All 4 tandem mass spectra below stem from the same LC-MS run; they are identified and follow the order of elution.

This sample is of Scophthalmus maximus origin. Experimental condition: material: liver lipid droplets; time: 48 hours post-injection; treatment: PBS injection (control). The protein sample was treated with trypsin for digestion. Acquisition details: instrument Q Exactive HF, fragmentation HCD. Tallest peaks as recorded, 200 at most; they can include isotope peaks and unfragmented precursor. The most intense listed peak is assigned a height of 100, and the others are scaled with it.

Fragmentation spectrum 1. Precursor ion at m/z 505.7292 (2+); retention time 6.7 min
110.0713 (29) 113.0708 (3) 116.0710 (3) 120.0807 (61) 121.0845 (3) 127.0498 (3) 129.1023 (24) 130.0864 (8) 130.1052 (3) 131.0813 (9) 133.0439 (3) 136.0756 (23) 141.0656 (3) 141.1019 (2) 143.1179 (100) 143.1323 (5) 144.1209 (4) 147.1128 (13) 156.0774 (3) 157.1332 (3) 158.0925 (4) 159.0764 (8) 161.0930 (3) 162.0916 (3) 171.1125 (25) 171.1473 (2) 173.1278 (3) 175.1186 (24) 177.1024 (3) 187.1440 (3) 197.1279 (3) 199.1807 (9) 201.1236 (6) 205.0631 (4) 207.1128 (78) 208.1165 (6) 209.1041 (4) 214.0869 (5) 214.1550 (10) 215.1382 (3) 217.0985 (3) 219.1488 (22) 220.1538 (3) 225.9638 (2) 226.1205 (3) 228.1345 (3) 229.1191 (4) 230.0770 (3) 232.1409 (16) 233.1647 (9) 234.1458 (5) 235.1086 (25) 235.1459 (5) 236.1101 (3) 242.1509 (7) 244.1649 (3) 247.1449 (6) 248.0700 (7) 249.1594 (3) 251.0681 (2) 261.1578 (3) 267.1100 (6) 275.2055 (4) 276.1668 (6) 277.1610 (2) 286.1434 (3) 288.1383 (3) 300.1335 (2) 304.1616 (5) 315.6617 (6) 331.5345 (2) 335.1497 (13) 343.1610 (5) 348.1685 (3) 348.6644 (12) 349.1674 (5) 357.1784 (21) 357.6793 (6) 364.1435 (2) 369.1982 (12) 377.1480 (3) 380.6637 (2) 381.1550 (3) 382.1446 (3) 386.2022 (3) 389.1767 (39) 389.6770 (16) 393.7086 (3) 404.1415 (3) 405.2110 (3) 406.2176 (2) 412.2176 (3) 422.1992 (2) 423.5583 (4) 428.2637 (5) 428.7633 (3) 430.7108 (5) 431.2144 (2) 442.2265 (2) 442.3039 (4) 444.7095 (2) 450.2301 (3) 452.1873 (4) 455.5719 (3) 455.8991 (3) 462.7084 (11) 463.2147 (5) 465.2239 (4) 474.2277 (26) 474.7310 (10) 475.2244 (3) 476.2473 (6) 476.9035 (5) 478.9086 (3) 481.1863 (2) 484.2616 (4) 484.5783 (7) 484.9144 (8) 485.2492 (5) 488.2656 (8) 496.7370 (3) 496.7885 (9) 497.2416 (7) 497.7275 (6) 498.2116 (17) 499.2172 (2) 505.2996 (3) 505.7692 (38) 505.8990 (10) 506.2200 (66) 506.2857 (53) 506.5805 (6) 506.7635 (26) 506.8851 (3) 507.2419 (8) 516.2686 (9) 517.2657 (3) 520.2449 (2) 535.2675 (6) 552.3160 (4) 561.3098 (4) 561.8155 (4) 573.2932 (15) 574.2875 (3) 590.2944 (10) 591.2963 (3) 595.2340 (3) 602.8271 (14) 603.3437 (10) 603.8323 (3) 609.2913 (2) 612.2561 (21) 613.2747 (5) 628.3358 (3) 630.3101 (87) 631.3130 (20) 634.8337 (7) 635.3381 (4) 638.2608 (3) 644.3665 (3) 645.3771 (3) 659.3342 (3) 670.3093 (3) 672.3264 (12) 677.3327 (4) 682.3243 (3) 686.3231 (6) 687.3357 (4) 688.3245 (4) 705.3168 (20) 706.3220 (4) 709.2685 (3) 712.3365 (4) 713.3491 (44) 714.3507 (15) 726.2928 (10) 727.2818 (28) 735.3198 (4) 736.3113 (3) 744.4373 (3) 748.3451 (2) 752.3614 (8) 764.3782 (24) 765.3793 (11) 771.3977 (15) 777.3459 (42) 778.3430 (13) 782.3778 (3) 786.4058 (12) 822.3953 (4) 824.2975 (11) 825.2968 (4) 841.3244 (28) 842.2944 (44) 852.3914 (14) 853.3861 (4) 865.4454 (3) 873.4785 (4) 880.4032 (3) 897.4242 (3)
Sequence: GTFDNAETR (90%)
Peaks accounted for: immonium F 120.0807; immonium F M+1 121.0845; a2 131.0813; b2-H2O 141.0656; y1-NH3 158.0925; b2 159.0764; y1 175.1186; y2 276.1668; b3-H2O 288.1383; y3 405.2110; y4 476.2473; y5 590.2944; y5 M+1 591.2963; y6 705.3168; y6 M+1 706.3220; y7 852.3914

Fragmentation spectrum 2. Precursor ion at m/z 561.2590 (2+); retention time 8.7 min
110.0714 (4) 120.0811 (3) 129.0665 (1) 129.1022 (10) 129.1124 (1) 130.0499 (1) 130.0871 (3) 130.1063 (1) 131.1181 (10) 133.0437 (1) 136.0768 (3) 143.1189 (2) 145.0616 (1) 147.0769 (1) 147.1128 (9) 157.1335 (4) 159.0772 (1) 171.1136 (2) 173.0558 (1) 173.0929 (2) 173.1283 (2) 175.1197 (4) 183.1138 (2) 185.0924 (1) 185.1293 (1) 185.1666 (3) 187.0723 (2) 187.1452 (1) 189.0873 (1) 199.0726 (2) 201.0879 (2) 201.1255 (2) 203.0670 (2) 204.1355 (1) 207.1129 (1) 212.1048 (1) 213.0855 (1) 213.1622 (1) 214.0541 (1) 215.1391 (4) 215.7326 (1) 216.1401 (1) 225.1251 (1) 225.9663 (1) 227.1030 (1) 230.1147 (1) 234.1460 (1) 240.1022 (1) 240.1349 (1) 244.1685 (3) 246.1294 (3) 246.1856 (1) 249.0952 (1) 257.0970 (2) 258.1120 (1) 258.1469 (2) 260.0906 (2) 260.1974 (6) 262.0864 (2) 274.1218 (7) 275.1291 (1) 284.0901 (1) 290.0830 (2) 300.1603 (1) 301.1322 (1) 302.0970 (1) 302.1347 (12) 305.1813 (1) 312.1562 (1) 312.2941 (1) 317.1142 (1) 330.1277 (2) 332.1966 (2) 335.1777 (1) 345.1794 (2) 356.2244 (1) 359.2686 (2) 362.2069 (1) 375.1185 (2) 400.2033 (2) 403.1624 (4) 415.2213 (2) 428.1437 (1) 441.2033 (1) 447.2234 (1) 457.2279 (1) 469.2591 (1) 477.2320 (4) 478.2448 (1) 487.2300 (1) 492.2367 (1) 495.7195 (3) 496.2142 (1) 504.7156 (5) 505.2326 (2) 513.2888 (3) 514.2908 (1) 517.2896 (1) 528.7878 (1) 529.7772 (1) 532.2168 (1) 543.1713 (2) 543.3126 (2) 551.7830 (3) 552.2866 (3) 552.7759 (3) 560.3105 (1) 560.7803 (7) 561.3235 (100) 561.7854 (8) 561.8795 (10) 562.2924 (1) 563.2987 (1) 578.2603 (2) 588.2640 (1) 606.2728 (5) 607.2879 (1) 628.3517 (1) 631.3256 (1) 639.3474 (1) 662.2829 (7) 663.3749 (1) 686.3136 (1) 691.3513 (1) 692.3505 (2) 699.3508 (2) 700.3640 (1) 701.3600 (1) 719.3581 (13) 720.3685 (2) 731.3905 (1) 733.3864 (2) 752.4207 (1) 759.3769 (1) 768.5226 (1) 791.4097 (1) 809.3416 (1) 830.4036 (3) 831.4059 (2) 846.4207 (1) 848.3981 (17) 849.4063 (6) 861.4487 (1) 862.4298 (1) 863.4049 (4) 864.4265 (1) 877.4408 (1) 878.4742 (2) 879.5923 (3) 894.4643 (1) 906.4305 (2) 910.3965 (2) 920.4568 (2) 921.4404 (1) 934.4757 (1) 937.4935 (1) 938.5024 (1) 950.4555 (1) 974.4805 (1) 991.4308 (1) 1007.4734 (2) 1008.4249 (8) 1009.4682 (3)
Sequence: LC(cam)ELEDQSK (99%)
Peaks accounted for: y1-H2O 129.1022; y1-NH3 130.0871; immonium C(cam) 133.0437; y1 147.1128; y4-H2O++ 230.1147; y2 234.1460; a2 246.1294; b2 274.1218; y3-NH3 345.1794; y3 362.2069; b3 403.1624; y4 477.2320; y8-H2O++ 495.7195; y8-NH3++ 496.2142; y8++ 504.7156; y5-H2O 588.2640; y5 606.2728; y6 719.3581; y7-H2O 830.4036; y7-H2O M+1 831.4059; y7 848.3981; y7 M+1 849.4063; y8 1008.4249

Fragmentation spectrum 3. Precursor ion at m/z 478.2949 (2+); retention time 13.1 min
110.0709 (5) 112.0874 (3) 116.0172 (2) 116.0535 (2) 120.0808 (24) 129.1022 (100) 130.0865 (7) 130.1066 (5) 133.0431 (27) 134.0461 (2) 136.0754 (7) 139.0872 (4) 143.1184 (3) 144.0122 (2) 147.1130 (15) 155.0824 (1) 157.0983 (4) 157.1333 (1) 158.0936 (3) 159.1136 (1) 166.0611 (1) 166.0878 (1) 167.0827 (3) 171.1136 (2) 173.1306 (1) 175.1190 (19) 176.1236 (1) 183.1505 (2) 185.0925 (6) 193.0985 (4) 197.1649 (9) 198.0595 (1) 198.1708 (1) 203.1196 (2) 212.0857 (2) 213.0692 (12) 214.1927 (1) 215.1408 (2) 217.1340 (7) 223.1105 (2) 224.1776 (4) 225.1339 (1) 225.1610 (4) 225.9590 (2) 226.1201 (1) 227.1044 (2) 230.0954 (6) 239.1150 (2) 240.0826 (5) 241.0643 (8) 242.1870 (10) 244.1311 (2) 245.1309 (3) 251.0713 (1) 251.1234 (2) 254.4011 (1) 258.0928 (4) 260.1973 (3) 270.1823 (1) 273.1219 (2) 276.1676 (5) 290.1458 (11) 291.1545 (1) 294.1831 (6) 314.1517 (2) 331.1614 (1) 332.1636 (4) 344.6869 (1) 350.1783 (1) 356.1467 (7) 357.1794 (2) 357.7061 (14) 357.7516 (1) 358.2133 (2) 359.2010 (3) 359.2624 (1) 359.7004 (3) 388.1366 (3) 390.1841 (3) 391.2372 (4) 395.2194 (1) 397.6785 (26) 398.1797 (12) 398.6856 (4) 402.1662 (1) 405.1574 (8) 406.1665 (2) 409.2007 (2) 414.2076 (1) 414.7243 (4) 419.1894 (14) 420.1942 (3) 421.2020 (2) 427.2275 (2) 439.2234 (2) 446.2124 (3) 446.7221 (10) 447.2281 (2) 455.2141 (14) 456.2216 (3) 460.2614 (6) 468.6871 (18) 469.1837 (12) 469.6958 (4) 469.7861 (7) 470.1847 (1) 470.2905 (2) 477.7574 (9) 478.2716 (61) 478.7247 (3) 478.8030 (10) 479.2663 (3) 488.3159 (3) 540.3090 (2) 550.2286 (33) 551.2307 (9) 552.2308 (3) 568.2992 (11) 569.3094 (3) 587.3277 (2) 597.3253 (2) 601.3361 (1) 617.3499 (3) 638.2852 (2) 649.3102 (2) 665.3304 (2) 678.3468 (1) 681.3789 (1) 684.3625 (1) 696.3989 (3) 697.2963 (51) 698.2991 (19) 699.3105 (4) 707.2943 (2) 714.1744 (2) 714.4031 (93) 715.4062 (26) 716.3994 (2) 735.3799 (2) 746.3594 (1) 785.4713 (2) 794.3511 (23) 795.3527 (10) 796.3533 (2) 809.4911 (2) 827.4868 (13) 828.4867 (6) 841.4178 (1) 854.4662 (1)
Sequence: KLPEEVIK (99%)
Peaks accounted for: y1-H2O 129.1022; y1-NH3 130.0865; y1-H2O M+1 130.1066; y1 147.1130; a2 214.1927; b2-H2O 224.1776; b2-NH3 225.1610; b2 242.1870; y2 260.1973; internal-PEE 356.1467; y6++ 357.7061; y3 359.2624; internal-PEEV 455.2141; internal-PEEV M+1 456.2216; prec-NH3++ 469.7861; prec-NH3++ M+1 470.2905; internal-PEEVI 568.2992; b5 597.3253; y5 617.3499; b6 696.3989; y6 714.4031; y6 M+1 715.4062; y7 827.4868; y7 M+1 828.4867
Probably mixed in: C(cam)PFMEDR, 2+, precursor 477.69. Ions: y1 175.1190; b2 258.0928; y2 290.1458; b3 405.1574; y3 419.1894; y4 550.2286; y5 697.2963; y6 794.3511

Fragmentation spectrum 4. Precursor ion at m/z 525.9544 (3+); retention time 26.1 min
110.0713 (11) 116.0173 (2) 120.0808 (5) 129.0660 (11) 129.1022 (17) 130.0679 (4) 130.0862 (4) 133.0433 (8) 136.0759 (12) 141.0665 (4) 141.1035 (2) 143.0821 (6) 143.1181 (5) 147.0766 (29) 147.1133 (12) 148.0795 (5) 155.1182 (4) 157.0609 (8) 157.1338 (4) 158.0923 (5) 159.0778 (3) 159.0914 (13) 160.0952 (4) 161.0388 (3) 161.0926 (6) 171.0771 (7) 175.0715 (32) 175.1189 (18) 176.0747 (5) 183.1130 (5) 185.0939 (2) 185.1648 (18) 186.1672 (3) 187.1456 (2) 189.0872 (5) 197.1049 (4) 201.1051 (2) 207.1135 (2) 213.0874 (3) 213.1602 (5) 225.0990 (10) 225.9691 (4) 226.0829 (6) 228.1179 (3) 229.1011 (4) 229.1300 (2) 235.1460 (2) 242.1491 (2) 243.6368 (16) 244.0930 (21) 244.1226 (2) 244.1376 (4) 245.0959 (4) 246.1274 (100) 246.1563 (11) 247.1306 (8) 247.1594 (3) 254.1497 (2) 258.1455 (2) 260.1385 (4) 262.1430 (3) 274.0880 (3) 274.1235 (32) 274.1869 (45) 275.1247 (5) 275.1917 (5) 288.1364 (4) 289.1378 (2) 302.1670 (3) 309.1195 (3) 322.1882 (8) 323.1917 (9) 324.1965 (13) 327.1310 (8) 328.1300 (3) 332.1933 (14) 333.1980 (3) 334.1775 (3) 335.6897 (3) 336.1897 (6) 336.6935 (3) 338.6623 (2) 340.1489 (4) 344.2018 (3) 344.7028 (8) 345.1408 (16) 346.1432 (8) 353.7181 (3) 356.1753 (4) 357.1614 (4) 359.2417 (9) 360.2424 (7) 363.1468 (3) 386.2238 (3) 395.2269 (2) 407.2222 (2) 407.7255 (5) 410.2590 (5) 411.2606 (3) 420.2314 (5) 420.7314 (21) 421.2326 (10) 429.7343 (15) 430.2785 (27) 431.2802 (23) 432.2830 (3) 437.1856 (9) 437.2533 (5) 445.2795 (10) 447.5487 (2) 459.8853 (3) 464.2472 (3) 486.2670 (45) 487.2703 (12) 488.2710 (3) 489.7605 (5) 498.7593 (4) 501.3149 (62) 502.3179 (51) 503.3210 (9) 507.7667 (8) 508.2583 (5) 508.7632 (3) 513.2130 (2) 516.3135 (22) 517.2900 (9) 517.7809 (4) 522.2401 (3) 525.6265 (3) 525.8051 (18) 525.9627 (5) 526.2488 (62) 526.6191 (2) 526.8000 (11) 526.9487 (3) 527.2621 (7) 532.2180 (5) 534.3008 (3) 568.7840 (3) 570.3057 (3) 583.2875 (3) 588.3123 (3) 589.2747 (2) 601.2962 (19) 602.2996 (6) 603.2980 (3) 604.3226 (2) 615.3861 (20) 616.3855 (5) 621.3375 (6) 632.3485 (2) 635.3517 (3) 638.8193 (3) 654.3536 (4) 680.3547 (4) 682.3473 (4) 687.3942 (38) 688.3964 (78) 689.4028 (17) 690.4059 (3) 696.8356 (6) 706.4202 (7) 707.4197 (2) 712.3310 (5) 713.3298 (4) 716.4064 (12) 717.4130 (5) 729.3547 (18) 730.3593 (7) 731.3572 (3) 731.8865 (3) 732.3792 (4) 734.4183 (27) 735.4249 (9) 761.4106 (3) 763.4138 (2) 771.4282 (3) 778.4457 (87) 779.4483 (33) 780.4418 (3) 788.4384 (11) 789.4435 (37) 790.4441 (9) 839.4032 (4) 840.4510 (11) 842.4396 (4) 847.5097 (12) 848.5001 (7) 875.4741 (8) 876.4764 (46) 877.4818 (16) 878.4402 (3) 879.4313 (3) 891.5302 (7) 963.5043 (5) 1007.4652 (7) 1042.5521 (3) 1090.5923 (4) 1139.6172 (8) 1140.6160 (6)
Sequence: IVSHPSLLQDPDVR (99%)
Peaks accounted for: immonium H 110.0713; y1-NH3 158.0923; y1 175.1189; a2 185.1648; a2 M+1 186.1672; b2 213.1602; y4++ 243.6368; y4++ M+1 244.1376; y2 274.1869; y2 M+1 275.1917; b6-H2O++ 302.1670; y6-H2O++ 356.1753; internal-PSLL 411.2606; b4 437.2533; y4 486.2670; y4 M+1 487.2703; y4 M+2 488.2710; b5 534.3008; y10++ 570.3057; y5-H2O 583.2875; y5 601.2962; y5 M+1 602.2996; y5 M+2 603.2980; b6 621.3375; y12++ 682.3473; y6-NH3 712.3310; y6-NH3 M+1 713.3298; b7-H2O 716.4064; b7-H2O M+1 717.4130; y6 729.3547; y6 M+1 730.3593; y6 M+2 731.3572; y13++ 731.8865; b7 734.4183; b7 M+1 735.4249; y7 842.4396; b8 847.5097; y9 1042.5521; b10 1090.5923; y10 1139.6172; y10 M+1 1140.6160
Probably mixed in: SSSTWAALAR, 2+, precursor 525.27. Ions: b2 175.0715; y2 246.1563; y3 359.2417; y4 430.2785; y5 501.3149; y6 687.3942; y7 788.4384; y8 875.4741